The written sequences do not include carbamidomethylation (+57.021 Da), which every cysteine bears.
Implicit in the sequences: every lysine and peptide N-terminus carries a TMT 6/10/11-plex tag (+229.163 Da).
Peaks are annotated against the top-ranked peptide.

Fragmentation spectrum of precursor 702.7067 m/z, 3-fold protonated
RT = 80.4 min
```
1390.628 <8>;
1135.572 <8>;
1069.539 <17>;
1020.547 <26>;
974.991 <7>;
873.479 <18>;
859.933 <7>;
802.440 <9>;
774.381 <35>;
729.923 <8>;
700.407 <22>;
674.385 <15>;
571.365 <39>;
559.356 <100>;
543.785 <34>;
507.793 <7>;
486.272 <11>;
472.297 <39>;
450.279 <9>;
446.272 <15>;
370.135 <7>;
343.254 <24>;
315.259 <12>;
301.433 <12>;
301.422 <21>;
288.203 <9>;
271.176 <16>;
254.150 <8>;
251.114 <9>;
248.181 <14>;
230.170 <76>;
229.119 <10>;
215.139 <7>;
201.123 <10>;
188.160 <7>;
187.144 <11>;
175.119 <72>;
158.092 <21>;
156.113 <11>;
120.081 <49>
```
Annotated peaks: y1 175.12, y2 288.20, y4 446.27, y5 559.36, y6 674.39, y7 802.44, y8 873.48, y9 1020.55, y10 1135.57, b1 343.25, b2 472.30, b3 571.37, b4 700.41, b6^2 486.27, b7^2 543.79, b11^2 774.38, y1-NH3 158.09, y2-NH3 271.18, b7-NH3 1069.54, a1 315.26, internal-TL-CO 187.14, internal-EV-CO 201.12, internal-TL 215.14, internal-EV 229.12, imm. F 120.08, cleaved tag 230.17
Proposed peptide: LEVERDN(+0.98)FAQDLGTLR [almost certain]
Molecular formula: C88[13C]4H149N24[15N]O31
Bonds covered: 13 of 15
Source protein: Glial fibrillary acidic protein (Gfap, P03995)
Measured neutral mass: 2105.098 Da
Residues whose order the peaks leave open: R5-D6, G13-T14

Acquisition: Source species: Mus musculus. Sample details: run type: fraction series; material: hippocampus; time: 12 months of age; extract: RIPA-insoluble fraction (8 M urea, 2% SDS); tmt mix: wild type and N40K transgenic; fraction: 30. Proteins were cut into peptides with trypsin. MS2 spectra: HCD, acquired on Q Exactive HF.